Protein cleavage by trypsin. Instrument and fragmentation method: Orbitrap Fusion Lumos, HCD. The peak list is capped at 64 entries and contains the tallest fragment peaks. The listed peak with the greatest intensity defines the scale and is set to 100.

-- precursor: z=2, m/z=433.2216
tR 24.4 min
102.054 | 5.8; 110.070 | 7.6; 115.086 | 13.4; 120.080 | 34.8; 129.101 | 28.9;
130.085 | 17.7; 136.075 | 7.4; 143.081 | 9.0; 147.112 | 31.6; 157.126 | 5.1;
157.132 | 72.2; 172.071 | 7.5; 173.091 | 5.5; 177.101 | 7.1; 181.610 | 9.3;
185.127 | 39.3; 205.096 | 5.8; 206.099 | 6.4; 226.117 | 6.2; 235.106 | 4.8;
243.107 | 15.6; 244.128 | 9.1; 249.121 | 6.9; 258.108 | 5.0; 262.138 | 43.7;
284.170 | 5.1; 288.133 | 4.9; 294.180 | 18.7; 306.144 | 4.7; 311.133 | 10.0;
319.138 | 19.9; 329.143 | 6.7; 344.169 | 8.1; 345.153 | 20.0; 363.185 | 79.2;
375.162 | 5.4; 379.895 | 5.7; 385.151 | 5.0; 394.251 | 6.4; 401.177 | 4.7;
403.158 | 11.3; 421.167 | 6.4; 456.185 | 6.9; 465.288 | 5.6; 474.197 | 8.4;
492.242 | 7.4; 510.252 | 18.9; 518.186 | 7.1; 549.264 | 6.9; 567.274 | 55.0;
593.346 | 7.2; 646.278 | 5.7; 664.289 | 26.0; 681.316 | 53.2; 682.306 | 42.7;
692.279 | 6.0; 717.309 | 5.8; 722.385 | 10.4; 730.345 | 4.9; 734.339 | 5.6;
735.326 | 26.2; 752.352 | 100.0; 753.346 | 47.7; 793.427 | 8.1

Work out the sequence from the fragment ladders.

The precursor ion at m/z 433.2216 carries charge 2+, so its neutral mass is 864.429 Da.

y ions, from the C-terminus, starting at water plus a proton (19.018):
y1 147.112: +128.094 = K
y2 262.138: +115.026 = D
y3 363.185: +101.047 = T
y4 510.252: +147.067 = F
y5 567.274: +57.022 = G
y6 681.316: +114.042 = N
y7 752.352: +71.036 = A
How far from the last y ion to MH+? 113.08 = L/I

Sequence matched: IANGFTDK (theoretical mass 864.434 Da). The steps do not tell L from I, so the letters chosen there are not shown by the ladders.

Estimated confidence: 99%
Fragment assignments:
120.08: imm F
129.10: y1-18
130.09: y1-17
147.11: y1
157.13: a2
172.07: internal-NG
177.10: internal-GF-28
185.13: b2
205.10: internal-GF
243.11: internal-ANG
244.13: y2-18
249.12: internal-FT
262.14: y2
288.13: internal-GFT-18
306.14: internal-GFT
319.14: internal-NGF
363.19: y3
421.17: internal-GFTD
492.24: y4-18
510.25: y4
549.26: y5-18
567.27: y5
664.29: y6-17
681.32: y6
734.34: y7-18
735.33: y7-17
752.35: y7